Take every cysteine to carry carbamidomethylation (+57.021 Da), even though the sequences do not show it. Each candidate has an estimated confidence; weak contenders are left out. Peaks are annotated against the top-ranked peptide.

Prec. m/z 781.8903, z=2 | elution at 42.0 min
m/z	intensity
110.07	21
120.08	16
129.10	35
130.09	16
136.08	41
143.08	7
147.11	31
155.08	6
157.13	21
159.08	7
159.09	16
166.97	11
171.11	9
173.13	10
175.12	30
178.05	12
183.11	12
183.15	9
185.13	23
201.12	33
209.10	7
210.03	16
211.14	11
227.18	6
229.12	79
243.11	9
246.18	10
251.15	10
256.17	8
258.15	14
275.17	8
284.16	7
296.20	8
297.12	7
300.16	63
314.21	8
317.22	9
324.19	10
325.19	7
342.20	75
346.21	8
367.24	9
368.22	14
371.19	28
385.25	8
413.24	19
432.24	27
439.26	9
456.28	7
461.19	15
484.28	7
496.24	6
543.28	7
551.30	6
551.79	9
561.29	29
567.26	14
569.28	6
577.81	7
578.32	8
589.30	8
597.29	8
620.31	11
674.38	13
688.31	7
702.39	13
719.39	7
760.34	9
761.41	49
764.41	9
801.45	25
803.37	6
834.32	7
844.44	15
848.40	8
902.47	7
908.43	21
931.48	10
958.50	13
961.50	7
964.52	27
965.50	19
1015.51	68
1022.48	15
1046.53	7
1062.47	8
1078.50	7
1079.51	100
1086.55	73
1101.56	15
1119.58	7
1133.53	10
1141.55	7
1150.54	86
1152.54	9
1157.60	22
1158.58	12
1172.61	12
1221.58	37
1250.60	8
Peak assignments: y1 +K at 147.11 | y2 +V at 246.18 | y3 +A at 317.22 | y4 +D at 432.24 | y5 +E at 561.29 | y6 +L at 674.38 | y7 +S at 761.41 | y8 +M(+15.99) at 908.43 | y9 +N at 1022.48 | y10 +G at 1079.51 | y11 +A at 1150.54 | y12 +A at 1221.58 | b2 +LD at 229.12 | b3 +L at 342.20 | b4 +A at 413.24 | b5 +A at 484.28 | y1-H2O at 129.10 | y1-NH3 at 130.09 | y5-H2O at 543.28 | y8-CH4SO at 844.44 | y10-CH4SO at 1015.51 | y10-NH3 at 1062.47 | y11-CH4SO at 1086.55 | y11-NH3^2+ at 567.26 | b3-H2O at 324.19 | a2 at 201.12 | a3 at 314.21 | a4 at 385.25 | a5 at 456.28 | internal AGN at 243.11 | internal LAA at 256.17 | internal DLA at 300.16 | internal DLAA at 371.19
Match: LDLAAGNM(+15.99)SLEDAVK (prob. 0.99)
Chemical formula: C65H111N17O25S
Precursor error: +0.2 ppm
Explained intensity: 57%
Protein match: Proteasome subunit alpha type (FUG_LOCUS145485, A0A4U9EMS7)
Organism: Gibberella zeae
Measured neutral mass: 1561.766 Da

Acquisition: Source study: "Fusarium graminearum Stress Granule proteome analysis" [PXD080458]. Sample from Fusarium graminearum. Sample conditions: extract: stress granule-enriched fraction. enzyme=trypsin. Analysis was carried out on Q Exactive.